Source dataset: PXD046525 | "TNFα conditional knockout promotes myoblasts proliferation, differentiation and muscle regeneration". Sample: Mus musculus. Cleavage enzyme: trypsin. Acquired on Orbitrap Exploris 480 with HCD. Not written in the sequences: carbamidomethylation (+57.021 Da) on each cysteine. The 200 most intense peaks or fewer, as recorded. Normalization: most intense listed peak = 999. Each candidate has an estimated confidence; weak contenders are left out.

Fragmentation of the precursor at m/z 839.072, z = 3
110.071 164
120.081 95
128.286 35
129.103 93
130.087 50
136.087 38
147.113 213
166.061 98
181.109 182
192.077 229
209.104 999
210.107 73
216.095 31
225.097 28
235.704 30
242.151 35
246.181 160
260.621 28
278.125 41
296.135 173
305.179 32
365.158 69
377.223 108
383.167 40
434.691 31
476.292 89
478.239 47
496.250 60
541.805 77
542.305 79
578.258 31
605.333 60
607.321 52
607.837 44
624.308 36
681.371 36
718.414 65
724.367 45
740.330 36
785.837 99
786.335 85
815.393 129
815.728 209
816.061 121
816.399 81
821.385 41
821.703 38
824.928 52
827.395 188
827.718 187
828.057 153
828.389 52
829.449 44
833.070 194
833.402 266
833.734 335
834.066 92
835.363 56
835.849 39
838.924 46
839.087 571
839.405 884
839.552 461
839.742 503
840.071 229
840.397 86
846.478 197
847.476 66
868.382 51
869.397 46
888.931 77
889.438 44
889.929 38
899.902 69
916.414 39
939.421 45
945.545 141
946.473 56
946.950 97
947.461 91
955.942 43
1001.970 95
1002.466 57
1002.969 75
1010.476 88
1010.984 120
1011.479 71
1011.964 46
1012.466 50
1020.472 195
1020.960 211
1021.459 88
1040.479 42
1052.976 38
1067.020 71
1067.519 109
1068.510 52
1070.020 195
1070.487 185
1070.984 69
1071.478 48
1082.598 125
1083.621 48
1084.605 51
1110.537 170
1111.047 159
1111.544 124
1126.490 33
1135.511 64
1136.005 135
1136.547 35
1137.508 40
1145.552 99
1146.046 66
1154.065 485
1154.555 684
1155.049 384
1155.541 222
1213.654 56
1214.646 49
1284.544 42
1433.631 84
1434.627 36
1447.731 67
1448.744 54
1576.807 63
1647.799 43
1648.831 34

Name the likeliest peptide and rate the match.
AHSSLQDEAESFMHVQLEVMVK, probability 0.99

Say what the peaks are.
110.071 immonium H; 120.081 immonium F; 129.103 y(1)-H2O+; 130.087 y(1)-NH3+; 147.113 y(1)+; 181.109 a(2)+; 209.104 b(2)+; 210.107 b(2)+ iso1; 225.097 int. HS; 242.151 int. LQ; 246.181 y(2)+; 278.125 b(3)-H2O+; 296.135 b(3)+; 365.158 b(4)-H2O+; 377.223 y(3)+; 383.167 b(4)+; 434.691 b(8)++; 476.292 y(4)+; 478.239 b(5)-H2O+; 496.250 b(5)+; 541.805 y(9)++; 542.305 y(9)++ iso1; 578.258 b(11)++; 605.333 y(5)+; 607.321 y(10)++; 624.308 b(6)+; 718.414 y(6)+; 724.367 y(12)++; 785.837 b(14)++; 786.335 b(14)++ iso1; 815.393 y(21)+++; 815.728 y(21)+++ iso1; 816.061 y(21)+++ iso2; 816.399 y(21)+++ iso3; 829.449 y(7)-NH3+; 833.070 precursor-H2O+++; 833.402 precursor-H2O+++ iso1; 833.734 precursor-H2O+++ iso2; 834.066 precursor-H2O+++ iso3; 835.363 b(15)++; 846.478 y(7)+; 847.476 y(7)+ iso1; 868.382 b(8)+; 888.931 y(15)++; 889.438 y(15)++ iso1; 939.421 b(9)+; 945.545 y(8)+; 946.950 b(17)-H2O++; 955.942 b(17)++; 1001.970 y(17)-NH3++; 1002.466 y(17)-NH3++ iso1; 1002.969 y(17)-NH3++ iso2; 1010.476 y(17)++; 1010.984 y(17)++ iso1; 1011.479 y(17)++ iso2; 1011.964 b(18)-NH3++; 1012.466 b(18)-NH3++ iso1; 1020.472 b(18)++; 1067.020 y(18)++; 1067.519 y(18)++ iso1; 1082.598 y(9)+; 1110.537 y(19)++; 1111.047 y(19)++ iso1; 1111.544 y(19)++ iso2; 1126.490 b(20)-H2O++; 1135.511 b(20)++; 1136.005 b(20)++ iso1; 1145.552 y(20)-NH3++; 1146.046 y(20)-NH3++ iso1; 1154.065 y(20)++; 1213.654 y(10)+; 1284.544 b(12)-H2O+; 1447.731 y(12)+; 1448.744 y(12)+ iso1; 1576.807 y(13)+; 1647.799 y(14)+